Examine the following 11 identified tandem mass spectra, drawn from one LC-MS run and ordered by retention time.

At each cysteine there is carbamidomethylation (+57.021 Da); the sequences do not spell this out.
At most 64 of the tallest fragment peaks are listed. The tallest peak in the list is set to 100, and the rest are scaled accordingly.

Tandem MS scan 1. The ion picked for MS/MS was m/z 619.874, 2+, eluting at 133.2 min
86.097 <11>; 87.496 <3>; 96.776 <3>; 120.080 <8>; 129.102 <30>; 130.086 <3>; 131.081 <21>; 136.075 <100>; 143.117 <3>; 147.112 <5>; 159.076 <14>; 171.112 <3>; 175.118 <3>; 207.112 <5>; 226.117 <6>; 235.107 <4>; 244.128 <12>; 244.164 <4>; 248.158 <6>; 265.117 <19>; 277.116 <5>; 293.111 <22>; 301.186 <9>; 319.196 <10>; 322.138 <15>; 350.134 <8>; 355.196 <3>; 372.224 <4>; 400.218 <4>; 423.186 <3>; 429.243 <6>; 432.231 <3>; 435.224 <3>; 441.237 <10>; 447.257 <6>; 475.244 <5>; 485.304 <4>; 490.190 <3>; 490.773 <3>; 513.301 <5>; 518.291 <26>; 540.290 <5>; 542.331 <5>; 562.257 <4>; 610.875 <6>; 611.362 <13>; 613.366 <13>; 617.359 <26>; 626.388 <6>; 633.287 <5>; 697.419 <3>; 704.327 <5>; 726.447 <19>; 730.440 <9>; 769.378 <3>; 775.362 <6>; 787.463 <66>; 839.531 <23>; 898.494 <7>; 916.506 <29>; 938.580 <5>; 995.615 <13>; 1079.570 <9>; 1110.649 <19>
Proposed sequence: KDGVLLALQGPK (confidence 99%)
PTMs: none
Fragment ions:
86.097  immonium L/I
129.102  y1-H2O
130.086  y1-NH3
147.112  y1
226.117  b2-H2O
244.128  b2
244.164  y2
301.186  y3
372.224  a4
400.218  b4
429.243  y4
485.304  a5
513.301  b5
542.331  y5
610.875  parent-H2O²⁺
611.362  parent-NH3²⁺
613.366  y6
626.388  b6
697.419  b7
726.447  y7
839.531  y8
995.615  y10
1110.649  y11

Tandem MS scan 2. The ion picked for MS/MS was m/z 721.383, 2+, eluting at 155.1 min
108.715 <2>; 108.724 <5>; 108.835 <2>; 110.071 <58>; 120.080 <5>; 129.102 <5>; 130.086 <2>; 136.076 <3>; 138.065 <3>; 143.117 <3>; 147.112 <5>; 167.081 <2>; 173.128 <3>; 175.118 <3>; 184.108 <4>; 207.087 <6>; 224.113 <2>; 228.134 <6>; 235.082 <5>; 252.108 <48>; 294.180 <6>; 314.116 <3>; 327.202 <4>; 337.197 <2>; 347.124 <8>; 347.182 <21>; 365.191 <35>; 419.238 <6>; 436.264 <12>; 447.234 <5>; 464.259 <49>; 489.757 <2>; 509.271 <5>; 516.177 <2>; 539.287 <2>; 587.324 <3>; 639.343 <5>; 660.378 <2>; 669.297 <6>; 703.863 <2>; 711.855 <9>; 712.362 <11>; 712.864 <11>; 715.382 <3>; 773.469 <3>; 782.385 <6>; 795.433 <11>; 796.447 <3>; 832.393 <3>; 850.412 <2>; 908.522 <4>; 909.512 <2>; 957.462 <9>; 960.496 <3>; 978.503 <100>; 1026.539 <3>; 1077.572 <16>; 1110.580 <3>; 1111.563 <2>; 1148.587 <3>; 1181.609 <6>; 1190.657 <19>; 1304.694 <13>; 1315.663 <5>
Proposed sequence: HNLVPVLCGSAFK (confidence 99%)
PTMs: only the fixed ones
Fragment ions:
110.071  immonium H
120.080  immonium F
129.102  y1-H2O
130.086  y1-NH3
147.112  y1
224.113  a2
228.134  internal NL
235.082  b2-NH3
252.108  b2
294.180  y2
327.202  internal NLV
337.197  a3
347.182  b3-H2O
365.191  b3
436.264  a4
447.234  b4-NH3
464.259  b4
489.757  y9²⁺
509.271  y5
587.324  y11-NH3²⁺
660.378  b6
669.297  y6
712.864  parent-NH3²⁺
773.469  b7
782.385  y7
960.496  y9-H2O
978.503  y9
1148.587  b11
1190.657  y11
1304.694  y12

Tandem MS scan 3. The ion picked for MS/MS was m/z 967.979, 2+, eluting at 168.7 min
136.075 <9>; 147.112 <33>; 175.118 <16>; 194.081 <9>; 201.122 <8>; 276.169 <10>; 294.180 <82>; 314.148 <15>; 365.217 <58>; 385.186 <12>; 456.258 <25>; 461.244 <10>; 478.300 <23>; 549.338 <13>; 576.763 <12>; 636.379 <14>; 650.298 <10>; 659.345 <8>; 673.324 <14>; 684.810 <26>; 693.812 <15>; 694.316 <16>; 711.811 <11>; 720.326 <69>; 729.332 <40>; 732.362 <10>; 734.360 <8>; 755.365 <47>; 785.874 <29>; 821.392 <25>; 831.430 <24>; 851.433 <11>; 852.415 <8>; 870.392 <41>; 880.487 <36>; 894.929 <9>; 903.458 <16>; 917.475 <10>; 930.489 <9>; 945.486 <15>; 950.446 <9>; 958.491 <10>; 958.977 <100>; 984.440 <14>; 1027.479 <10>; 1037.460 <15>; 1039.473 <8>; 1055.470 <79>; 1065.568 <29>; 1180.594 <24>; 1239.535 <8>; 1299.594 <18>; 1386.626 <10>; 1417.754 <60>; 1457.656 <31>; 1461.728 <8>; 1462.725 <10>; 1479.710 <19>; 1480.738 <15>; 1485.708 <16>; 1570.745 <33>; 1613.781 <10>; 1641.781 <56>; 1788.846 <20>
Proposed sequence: EAVRPSDDNAPFSALAFK (confidence 99%)
PTMs: none
Fragment ions:
147.112  y1
276.169  y2-H2O
294.180  y2
365.217  y3
456.258  b4
478.300  y4
549.338  y5
576.763  b11²⁺
650.298  b12²⁺
684.810  b13-H2O²⁺
693.812  b13²⁺
694.316  b13²⁺ isotope
720.326  b14-H2O²⁺
729.332  b14²⁺
755.365  b7
785.874  b15²⁺
821.392  b16²⁺
870.392  b8
880.487  y8
894.929  b17²⁺
903.458  y17²⁺
958.977  parent-H2O²⁺
984.440  b9
1027.479  a10
1037.460  b10-H2O
1055.470  b10
1065.568  y10
1180.594  y11
1299.594  b12
1386.626  b13
1457.656  b14
1479.710  y14
1570.745  b15
1613.781  a16
1641.781  b16
1788.846  b17

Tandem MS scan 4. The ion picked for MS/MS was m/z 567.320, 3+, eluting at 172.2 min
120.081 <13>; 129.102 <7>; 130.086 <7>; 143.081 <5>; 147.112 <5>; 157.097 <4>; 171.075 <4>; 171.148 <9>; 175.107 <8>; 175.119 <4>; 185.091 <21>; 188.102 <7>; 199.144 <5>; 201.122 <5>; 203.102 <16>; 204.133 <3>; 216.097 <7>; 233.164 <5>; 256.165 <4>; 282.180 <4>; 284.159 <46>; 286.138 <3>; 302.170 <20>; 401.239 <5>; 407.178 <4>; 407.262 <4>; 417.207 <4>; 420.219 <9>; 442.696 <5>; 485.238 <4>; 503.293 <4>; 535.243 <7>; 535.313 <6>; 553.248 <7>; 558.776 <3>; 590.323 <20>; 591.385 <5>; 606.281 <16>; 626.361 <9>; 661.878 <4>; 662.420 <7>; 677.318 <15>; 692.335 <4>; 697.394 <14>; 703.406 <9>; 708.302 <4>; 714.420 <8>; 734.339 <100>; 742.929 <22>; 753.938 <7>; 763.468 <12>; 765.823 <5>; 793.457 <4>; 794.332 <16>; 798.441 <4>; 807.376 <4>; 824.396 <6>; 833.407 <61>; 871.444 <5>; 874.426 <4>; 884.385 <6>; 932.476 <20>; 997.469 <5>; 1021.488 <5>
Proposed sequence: NTGPRPGGSITAALFLK (confidence 99%)
PTMs: none
Fragment ions:
120.081  immonium F
129.102  y1-H2O
130.086  y1-NH3
147.112  y1
188.102  a2
204.133  y3²⁺
216.097  b2
407.262  y3
591.385  y5
662.420  y6
714.420  y14²⁺
742.929  y15²⁺
763.468  y7
793.457  y16²⁺
807.376  b9-NH3
824.396  b9

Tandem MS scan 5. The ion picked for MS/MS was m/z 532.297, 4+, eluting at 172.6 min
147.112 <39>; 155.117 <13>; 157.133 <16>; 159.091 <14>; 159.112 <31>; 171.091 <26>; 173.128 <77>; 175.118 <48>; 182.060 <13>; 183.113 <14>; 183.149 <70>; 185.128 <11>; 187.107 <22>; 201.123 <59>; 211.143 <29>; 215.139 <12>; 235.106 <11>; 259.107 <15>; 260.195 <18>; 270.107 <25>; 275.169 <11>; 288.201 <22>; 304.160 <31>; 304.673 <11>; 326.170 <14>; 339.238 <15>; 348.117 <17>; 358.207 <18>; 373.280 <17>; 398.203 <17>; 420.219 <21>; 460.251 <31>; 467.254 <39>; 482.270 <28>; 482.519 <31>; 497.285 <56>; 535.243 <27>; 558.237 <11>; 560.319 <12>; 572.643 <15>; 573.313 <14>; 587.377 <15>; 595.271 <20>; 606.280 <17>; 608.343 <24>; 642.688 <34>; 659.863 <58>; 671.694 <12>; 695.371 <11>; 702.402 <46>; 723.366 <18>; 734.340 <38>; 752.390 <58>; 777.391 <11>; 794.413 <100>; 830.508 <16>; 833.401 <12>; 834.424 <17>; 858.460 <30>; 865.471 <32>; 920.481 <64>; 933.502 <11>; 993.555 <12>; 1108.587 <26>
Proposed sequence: LSPIKPGDPIDYKDVDLLK (confidence 99%)
PTMs: none
Fragment ions:
147.112  y1
173.128  a2
183.113  b2-H2O
201.123  b2
260.195  y2
270.107  internal PGD
326.170  internal DPI
339.238  internal PIK
373.280  y3
398.203  internal KPGD
482.270  y17⁴⁺
482.519  y17⁴⁺ isotope
497.285  y8²⁺
572.643  y15³⁺
587.377  y5
595.271  internal PGDPID
642.688  y17³⁺
659.863  y11²⁺
671.694  y18³⁺
702.402  y6
794.413  y14²⁺
858.460  y15²⁺
993.555  y8
1108.587  y9

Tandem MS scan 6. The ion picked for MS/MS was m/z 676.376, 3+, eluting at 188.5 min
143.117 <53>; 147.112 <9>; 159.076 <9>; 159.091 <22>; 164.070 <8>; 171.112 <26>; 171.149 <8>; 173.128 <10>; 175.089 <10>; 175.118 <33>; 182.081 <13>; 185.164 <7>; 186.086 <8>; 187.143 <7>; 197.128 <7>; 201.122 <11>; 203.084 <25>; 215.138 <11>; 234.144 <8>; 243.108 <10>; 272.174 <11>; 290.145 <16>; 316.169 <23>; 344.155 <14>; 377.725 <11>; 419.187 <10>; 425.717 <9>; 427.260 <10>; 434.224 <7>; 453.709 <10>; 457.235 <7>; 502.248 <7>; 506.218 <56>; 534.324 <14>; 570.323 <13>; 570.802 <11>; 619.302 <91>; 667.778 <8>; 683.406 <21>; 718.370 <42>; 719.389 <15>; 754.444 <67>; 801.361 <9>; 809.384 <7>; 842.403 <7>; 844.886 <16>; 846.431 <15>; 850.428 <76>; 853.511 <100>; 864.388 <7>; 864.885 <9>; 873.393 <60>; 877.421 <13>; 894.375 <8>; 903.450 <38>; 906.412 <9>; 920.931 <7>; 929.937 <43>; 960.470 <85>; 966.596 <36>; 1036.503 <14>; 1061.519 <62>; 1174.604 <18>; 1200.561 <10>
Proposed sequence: KAALADIAVLTGGQVISEDR (confidence 99%)
PTMs: none
Fragment ions:
143.117  internal AV-CO
159.076  internal TG
171.112  internal AV
173.128  internal IS-CO
175.118  y1
186.086  internal GQ
187.143  internal LT-CO
197.128  internal LT-H2O
201.122  internal IS
215.138  internal LT
243.108  internal GGQ
290.145  y2
344.155  internal TGGQ
377.725  b8²⁺
419.187  y3
427.260  b9²⁺
506.218  y4
534.324  b11²⁺
570.323  b6
619.302  y5
683.406  b7
718.370  y6
754.444  b8
846.431  y7
853.511  b9
903.450  y8
960.470  y9
966.596  b10
1061.519  y10
1174.604  y11

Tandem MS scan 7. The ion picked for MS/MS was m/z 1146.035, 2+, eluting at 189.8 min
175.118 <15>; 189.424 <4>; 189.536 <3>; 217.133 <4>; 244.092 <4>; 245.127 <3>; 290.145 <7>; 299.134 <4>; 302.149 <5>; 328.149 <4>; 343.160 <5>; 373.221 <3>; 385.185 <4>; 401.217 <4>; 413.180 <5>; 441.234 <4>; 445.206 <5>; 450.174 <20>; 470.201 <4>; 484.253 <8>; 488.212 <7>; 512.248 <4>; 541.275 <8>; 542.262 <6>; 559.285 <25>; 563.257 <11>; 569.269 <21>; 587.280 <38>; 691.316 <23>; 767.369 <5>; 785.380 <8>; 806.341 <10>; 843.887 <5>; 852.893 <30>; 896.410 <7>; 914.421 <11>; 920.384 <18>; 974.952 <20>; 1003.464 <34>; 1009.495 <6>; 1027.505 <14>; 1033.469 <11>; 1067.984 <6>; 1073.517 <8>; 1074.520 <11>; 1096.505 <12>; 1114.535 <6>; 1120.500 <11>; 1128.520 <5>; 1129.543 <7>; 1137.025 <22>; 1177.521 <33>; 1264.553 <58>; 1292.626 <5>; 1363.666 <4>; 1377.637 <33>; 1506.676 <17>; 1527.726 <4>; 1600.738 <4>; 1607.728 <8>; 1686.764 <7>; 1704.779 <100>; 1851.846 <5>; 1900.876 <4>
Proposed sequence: VGEGPFPTELSGSLNDQLCDR (confidence 99%)
PTMs: only the fixed ones
Fragment ions:
175.118  y1
217.133  internal PF-CO
244.092  internal DQ
245.127  internal PF
290.145  y2
302.149  internal GPF
328.149  internal PTE
343.160  b4
441.234  internal PTEL
450.174  y3
559.285  a6
563.257  y4
569.269  b6-H2O
587.280  b6
691.316  y5
767.369  b8-H2O
785.380  b8
806.341  y6
843.887  y15-H2O²⁺
852.893  y15²⁺
896.410  b9-H2O
914.421  b9
920.384  y7
974.952  y17²⁺
1003.464  y18²⁺
1009.495  b10-H2O
1027.505  b10
1033.469  y8
1067.984  y19²⁺
1114.535  b11
1120.500  y9
1137.025  parent-H2O²⁺
1177.521  y10
1264.553  y11
1377.637  y12
1506.676  y13
1600.738  b16
1607.728  y14
1686.764  y15-H2O
1704.779  y15
1851.846  y16

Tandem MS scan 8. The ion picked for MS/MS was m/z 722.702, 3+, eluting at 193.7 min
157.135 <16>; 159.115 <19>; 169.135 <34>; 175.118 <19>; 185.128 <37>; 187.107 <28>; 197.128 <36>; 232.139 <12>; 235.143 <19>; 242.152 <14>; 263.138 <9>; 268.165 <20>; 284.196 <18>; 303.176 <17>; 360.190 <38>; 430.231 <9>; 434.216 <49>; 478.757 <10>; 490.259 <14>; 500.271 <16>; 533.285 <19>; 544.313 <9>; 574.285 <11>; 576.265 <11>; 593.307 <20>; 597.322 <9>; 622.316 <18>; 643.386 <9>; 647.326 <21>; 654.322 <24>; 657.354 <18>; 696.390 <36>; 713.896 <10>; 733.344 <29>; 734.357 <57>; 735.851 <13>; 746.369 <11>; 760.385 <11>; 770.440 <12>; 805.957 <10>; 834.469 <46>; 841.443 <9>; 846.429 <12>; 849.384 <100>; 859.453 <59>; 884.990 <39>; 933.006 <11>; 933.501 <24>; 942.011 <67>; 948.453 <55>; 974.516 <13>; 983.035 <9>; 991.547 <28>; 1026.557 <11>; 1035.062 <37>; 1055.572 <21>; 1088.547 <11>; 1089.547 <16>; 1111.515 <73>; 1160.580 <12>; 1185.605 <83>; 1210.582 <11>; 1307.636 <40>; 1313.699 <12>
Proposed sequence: IAVTDPVYPVYVDSNVMAGR (confidence 99%)
PTMs: none
Fragment ions:
157.135  a2
175.118  y1
185.128  b2
197.128  internal PV
232.139  y2
235.143  internal VY-CO
263.138  internal VY
284.196  b3
303.176  y3
360.190  internal PVY
434.216  y4
500.271  b5
533.285  y5
574.285  internal PVYVD
597.322  b6
647.326  y6
654.322  y12²⁺
696.390  b7
734.357  y7
735.851  y13²⁺
841.443  b8-H2O
849.384  y8
859.453  b8
948.453  y9
1055.572  b10
1111.515  y10
1210.582  y11
1307.636  y12

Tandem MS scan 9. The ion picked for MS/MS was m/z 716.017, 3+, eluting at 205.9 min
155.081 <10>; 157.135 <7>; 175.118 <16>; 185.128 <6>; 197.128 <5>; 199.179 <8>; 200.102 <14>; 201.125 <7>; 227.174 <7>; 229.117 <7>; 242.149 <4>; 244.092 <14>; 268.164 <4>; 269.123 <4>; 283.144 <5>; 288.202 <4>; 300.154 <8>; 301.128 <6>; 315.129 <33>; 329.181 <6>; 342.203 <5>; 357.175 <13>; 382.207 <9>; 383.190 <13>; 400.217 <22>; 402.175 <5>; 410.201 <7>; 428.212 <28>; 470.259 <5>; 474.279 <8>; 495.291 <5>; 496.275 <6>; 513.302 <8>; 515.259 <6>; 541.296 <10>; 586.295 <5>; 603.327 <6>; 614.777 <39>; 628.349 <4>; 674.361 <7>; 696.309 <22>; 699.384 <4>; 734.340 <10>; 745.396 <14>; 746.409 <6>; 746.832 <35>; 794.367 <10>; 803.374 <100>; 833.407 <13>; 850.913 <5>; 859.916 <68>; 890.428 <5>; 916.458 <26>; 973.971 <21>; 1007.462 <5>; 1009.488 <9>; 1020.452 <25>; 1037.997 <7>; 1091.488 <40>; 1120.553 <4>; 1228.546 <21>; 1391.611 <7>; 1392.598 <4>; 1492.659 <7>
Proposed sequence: AGADLILTYHACDAAEWLR (confidence 99%)
PTMs: only the fixed ones
Fragment ions:
175.118  y1
199.179  internal LI-CO
200.102  b3
227.174  internal LI
229.117  internal DL
244.092  internal GAD
288.202  y2
300.154  internal ADL
301.128  internal YH
315.129  b4
342.203  internal DLI
357.175  internal GADL
400.217  a5
402.175  internal TYH
410.201  b5-H2O
428.212  b5
474.279  y3
513.302  a6
515.259  internal LTYH
541.296  b6
586.295  y4-NH3
603.327  y4
614.777  y10²⁺
674.361  y5
696.309  y11²⁺
745.396  y6
746.832  y12²⁺
794.367  y13-H2O²⁺
803.374  y13²⁺
850.913  y14-H2O²⁺
859.916  y14²⁺
916.458  y15²⁺
973.971  y16²⁺
1009.488  y17²⁺
1020.452  y8
1037.997  y18²⁺
1091.488  y9
1228.546  y10
1391.611  y11
1492.659  y12

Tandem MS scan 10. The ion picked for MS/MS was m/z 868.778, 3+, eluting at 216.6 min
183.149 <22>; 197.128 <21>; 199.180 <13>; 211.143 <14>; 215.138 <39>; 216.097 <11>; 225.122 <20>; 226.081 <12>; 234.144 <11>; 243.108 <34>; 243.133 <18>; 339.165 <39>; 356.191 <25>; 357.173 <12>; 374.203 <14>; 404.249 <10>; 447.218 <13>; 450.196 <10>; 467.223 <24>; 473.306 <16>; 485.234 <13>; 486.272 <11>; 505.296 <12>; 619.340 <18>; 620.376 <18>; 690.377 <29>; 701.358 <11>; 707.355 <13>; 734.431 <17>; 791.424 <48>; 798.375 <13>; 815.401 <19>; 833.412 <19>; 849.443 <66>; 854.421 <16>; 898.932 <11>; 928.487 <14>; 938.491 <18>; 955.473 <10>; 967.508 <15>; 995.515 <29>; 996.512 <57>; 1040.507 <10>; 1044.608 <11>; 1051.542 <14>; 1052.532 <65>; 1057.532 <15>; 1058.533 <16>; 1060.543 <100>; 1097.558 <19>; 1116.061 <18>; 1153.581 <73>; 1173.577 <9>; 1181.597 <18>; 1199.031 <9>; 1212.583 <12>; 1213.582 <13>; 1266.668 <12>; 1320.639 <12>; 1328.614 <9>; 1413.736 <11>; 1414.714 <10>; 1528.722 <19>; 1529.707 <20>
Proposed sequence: ELNQPIIMHDFITGGFTANTGLSK (confidence 99%)
PTMs: none
Fragment ions:
183.149  internal PI-CO
211.143  internal PI
215.138  a2
216.097  internal NT
225.122  b2-H2O
234.144  y2
243.108  internal NQ
243.133  b2
339.165  b3-H2O
356.191  internal LNQ
357.173  b3
404.249  y4
467.223  b4-H2O
485.234  b4
505.296  y5
619.340  y6
690.377  y7
707.355  internal PIIMHD
791.424  y8
833.412  y16²⁺
898.932  y17²⁺
938.491  y9
955.473  y18²⁺
995.515  y10
1051.542  y20-H2O²⁺
1052.532  y11
1058.533  b9-H2O
1060.543  y20²⁺
1116.061  y21-NH3²⁺
1153.581  y12
1173.577  b10-H2O
1181.597  y22²⁺
1266.668  y13
1320.639  b11-H2O
1413.736  y14

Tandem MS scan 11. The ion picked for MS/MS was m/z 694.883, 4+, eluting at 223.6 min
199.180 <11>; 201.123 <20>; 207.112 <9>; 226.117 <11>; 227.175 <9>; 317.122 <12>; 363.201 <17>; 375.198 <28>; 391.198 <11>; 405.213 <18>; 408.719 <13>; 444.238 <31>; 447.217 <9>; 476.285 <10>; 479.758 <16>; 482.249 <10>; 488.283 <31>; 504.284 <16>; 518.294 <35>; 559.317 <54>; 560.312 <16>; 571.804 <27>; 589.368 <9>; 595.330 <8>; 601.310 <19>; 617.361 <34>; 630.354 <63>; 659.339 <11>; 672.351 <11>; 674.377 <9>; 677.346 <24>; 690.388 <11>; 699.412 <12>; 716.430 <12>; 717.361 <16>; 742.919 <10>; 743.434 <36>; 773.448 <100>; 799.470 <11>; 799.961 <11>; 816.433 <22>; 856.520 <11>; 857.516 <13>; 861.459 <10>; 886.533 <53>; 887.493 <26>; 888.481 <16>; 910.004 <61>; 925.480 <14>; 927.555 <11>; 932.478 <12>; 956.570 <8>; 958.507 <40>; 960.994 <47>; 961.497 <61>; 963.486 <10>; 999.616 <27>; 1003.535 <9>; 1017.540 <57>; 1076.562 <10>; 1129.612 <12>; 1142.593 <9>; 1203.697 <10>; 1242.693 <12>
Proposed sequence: YATRPGAVAAPTAGLHLSDALLAAIAER (confidence 99%)
PTMs: none
Fragment ions:
199.180  internal LL-CO
201.123  internal LS
207.112  a2
226.117  internal PGA
227.175  internal LL
375.198  y3
408.719  b8²⁺
444.238  b9²⁺
479.758  b10²⁺
488.283  y4
559.317  y5
630.354  y6
690.388  y13²⁺
717.361  b7
743.434  y7
816.433  b8
856.520  y8
910.004  y18²⁺
925.480  b19²⁺
927.555  y9
958.507  b10
960.994  b20²⁺
961.497  b20²⁺ isotope
1017.540  b21²⁺
1129.612  y11
1242.693  y12

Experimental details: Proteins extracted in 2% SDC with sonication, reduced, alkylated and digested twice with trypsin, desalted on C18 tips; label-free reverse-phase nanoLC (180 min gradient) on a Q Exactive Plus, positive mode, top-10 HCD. Conditions of this sample: organism: Synechococcus; treatment: cyanophage infection. The peptides come from proteins digested with trypsin. Peptide fragmentation: HCD.